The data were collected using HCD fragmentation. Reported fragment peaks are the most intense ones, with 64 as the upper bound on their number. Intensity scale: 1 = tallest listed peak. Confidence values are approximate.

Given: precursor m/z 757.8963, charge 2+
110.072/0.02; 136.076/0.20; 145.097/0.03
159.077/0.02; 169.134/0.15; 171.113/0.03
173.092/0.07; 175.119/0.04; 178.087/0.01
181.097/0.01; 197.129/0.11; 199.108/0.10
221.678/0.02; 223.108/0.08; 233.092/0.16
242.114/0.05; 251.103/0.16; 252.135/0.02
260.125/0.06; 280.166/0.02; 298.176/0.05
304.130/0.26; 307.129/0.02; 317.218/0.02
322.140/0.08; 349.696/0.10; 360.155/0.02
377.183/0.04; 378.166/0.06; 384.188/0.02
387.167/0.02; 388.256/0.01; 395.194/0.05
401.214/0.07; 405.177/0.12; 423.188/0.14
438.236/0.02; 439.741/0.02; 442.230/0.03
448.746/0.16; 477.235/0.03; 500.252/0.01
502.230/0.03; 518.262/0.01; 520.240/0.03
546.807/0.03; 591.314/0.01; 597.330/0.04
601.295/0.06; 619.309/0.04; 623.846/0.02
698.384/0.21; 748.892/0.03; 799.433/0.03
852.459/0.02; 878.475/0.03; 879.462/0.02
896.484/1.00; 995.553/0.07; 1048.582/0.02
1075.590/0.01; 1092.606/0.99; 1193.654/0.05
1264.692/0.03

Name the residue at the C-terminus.
Arginine, R.

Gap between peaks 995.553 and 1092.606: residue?
With a residue mass of 97.053, proline (P) matches the gap of 97.053.

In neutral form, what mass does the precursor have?
Computed: 1513.778 Da. Method: (m/z − 1.00728) × 2.

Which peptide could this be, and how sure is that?
YSATPVPTPSLPER - 0.99

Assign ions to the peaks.
175.119  y(1)
401.214  y(3)
698.384  y(6)
799.433  y(7)
896.484  y(8)
448.746  y(8)++
995.553  y(9)
1092.606  y(10)
546.807  y(10)++
1193.654  y(11)
597.330  y(11)++
1264.692  y(12)
251.103  b(2)
322.140  b(3)
423.188  b(4)
520.240  b(5)
619.309  b(6)
384.188  y(3)-NH3
878.475  y(8)-H2O
879.462  y(8)-NH3
439.741  y(8)-H2O++
623.846  y(12)-H2O++
233.092  b(2)-H2O
304.130  b(3)-H2O
405.177  b(4)-H2O
502.230  b(5)-H2O
601.295  b(6)-H2O
223.108  a(2)
395.194  a(4)
591.314  a(6)
748.892  parent-H2O++
145.097  int AT-CO
159.077  int SA
169.134  int PV-CO
171.113  int TP-CO
173.092  int AT
181.097  int TP-H2O
197.129  int PV
199.108  int TP
242.114  int SAT-H2O
260.125  int SAT
280.166  int TPV-H2O
298.176  int TPV
136.076  Imm-Y

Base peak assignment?
The signal at m/z 896.484 corresponds to y(8), namely the last 8 residues (PTPSLPER), charge 1+.